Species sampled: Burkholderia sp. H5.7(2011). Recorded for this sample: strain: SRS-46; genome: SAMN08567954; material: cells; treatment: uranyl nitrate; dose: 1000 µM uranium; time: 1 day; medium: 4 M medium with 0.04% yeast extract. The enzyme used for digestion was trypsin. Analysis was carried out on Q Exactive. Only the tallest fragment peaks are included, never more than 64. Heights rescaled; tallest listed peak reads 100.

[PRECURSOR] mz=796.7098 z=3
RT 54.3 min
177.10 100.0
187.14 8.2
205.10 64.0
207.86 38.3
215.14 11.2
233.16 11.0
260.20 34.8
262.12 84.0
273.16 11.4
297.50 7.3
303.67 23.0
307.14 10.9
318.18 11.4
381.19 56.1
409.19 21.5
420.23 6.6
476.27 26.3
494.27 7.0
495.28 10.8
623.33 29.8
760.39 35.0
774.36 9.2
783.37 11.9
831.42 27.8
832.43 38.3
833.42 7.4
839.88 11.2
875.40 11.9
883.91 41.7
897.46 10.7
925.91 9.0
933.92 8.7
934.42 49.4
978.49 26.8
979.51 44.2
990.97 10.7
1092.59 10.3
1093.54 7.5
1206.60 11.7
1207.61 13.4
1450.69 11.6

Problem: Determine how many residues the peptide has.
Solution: 22 residues long.

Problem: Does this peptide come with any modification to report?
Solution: No, none to report.

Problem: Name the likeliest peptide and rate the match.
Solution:
- GFGFITSDNGGEDLFAHFSEIK (99%)

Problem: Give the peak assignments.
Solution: y2 +IK = 260.20 | y4 +SE = 476.27 | y5 +F = 623.33 | y6 +H = 760.39 | y7 +A = 831.42 | y8 +F = 978.49 | y10 +DL = 1206.60 | y15++ = 839.88 | y17++ +TS = 933.92 | b2 +GF = 205.10 | b3 +G = 262.12 | b4 +F = 409.19 | a2 = 177.10 | a4 = 381.19 | int(IT-CO) = 187.14 | int(IT) = 215.14 | int(GFI) = 318.18 | y10 13C = 1207.61

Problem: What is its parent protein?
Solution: Cold shock-like protein CspA (CO711_13510, A0A081VC73, Burkholderia cepacia), residues 14 to 35; it is shared, with other genes numbering 1.

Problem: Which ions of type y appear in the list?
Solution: y2, y4, y5, y6, y7, y8, y10, y15 and y17.

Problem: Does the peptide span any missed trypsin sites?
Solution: No, none.

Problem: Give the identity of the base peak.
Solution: The signal at m/z 177.10 corresponds to a2, namely the first 2 residues (GF), charge 1+, minus CO.